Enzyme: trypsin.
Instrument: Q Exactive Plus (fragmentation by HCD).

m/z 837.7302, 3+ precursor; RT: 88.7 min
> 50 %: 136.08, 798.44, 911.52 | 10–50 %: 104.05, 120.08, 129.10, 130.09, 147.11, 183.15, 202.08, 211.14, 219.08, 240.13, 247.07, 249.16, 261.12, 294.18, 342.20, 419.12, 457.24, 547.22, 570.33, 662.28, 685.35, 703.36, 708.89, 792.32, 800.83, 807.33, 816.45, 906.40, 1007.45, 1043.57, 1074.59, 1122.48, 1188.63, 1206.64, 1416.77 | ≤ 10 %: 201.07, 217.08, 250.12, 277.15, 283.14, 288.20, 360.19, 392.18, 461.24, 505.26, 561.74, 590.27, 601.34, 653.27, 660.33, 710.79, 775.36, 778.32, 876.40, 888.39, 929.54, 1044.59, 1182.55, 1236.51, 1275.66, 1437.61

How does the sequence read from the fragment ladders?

The neutral mass of the precursor (m/z 837.7302, 3+) is 2510.169 Da.

y ladder, read from the C-terminal end, beginning with water plus a proton (19.018):
y1 147.11: +128.09 = K
y2 294.18: +147.07 = F
y3 457.24: +163.06 = Y
y4 570.33: +113.09 = L/I
y5 685.35: +115.02 = D
y6 798.44: +113.09 = L/I
y7 911.52: +113.08 = L/I
y8 1074.59: +163.07 = Y
y9 1188.63: +114.04 = N
y10 1275.66: +87.03 = S
Spacing between the final y ion and MH+: 1235.52 = a gap that this step does not resolve

The b series goes from the N-terminus, and its starting value is a proton (1.007):
b2 247.07: +246.06 = a gap that may be D + M (this step gives no order)
b4 419.12: +172.05 = a gap that may be D + G (this step gives no order)
b5 547.22: +128.10 = K
b7 807.33: +260.11 = a gap that may be L/I + M(+15.99), or P + Y (this step gives no order)
b8 906.40: +99.07 = V
b9 1007.45: +101.05 = T
b10 1122.48: +115.03 = D
b11 1236.51: +114.03 = N

What the steps support is [246.06][172.05]K[260.11]VTDNSNYLLDLYFK; they leave the rest open. Any L could be I.

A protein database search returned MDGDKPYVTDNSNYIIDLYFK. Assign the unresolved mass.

MD accounts for the 246.06 gap (calc. 246.067).
GD accounts for the 172.05 gap (calc. 172.048).
PY accounts for the 260.11 gap (calc. 260.116).
Total: 2510.168 Da calculated, 2510.169 Da from the precursor.

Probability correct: 99%
Fragment annotation: {"798.44": "y6", "911.52": "y7", "136.08": "imm(Y)", "104.05": "imm(M)", "129.10": "y1-H2O", "685.35": "y5", "294.18": "y2", "906.40": "b8", "1074.59": "y8", "570.33": "y4", "457.24": "y3", "247.07": "b2", "147.11": "y1", "1122.48": "b10", "1188.63": "y9", "800.83": "b14++", "202.08": "internal NS", "807.33": "b7", "120.08": "imm(F)", "419.12": "b4", "219.08": "a2", "342.20": "internal IID", "1007.45": "b9", "662.28": "b12++", "792.32": "b14-NH3++", "261.12": "internal PY", "547.22": "b5", "130.09": "y1-NH3", "277.15": "y2-NH3", "505.26": "internal YIID", "392.18": "internal DLY", "1275.66": "y10", "360.19": "internal PYV", "217.08": "internal TD", "561.74": "b10++", "710.79": "b13-NH3++", "1236.51": "b11", "461.24": "internal PYVT", "888.39": "b8-H2O"}
Another precursor seems to contribute: GTVPLYNLLIEENAK, 2+, precursor 837.46. Ions: y6 703.36, y7 816.45, y9 1043.57, y10 1206.64, y12 1416.77